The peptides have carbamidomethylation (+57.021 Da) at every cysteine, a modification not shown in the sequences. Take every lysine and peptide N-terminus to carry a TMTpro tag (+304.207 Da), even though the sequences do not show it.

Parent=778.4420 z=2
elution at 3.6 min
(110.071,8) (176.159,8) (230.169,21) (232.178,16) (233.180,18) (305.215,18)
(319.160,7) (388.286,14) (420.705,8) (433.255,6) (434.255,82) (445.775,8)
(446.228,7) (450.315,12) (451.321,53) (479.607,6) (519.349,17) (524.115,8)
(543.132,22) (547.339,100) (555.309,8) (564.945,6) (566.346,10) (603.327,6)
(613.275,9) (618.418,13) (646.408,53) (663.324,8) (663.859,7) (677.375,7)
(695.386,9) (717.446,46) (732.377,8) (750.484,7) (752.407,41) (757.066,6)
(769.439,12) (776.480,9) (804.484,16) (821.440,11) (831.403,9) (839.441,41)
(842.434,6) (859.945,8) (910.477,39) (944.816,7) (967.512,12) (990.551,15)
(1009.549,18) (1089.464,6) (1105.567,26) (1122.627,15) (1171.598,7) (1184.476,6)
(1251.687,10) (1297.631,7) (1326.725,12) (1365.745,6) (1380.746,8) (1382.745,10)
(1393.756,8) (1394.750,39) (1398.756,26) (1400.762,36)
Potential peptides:
1) ELVASGEN(+0.98)K (prob. 99%)
Modified residues: deamidation on N8 | Molecular formula: C55[13C]14H116N12[15N]4O23 | Mass error: -3.6 ppm | Explained intensity: 59% | Bond coverage: 8 of 8 | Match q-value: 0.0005 | From protein: Glutaminase kidney isoform, mitochondrial (GLS, O94925) | Taxon: Homo sapiens | Residues the ladder does not order: none
Explained peaks: y1 = 451.32, y2 = 566.35, y3 = 695.39, y4 = 752.41, y5 = 839.44, y6 = 910.48, y7 = 1009.55, y8 = 1122.63, b1 = 434.26, b2 = 547.34, b3 = 646.41, b4 = 717.45, b5 = 804.48, b7 = 990.55, b8 = 1105.57, y3-H2O = 677.38, y5-H2O = 821.44, a2 = 519.35, a3 = 618.42, a5 = 776.48, precursor-H2O++ = 769.44, whole tag = 305.22

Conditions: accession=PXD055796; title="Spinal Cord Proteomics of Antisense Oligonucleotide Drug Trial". The sample was sourced from Homo sapiens. Urea lysis, LysC/trypsin digestion, HLB desalting, TMT labelling with a pooled internal standard per batch, high-pH reversed-phase offline fractionation, nano C18 180-min gradient, data-dependent HCD MS/MS on Orbitrap Astral. Recorded for this sample: run type: fraction series; material: spinal cord tissue; extract: high-pH reversed-phase peptide fraction; fraction: 57. Peptides were produced with trypsin as the protease. Precursors were fragmented using HCD; instrument: Orbitrap Astral.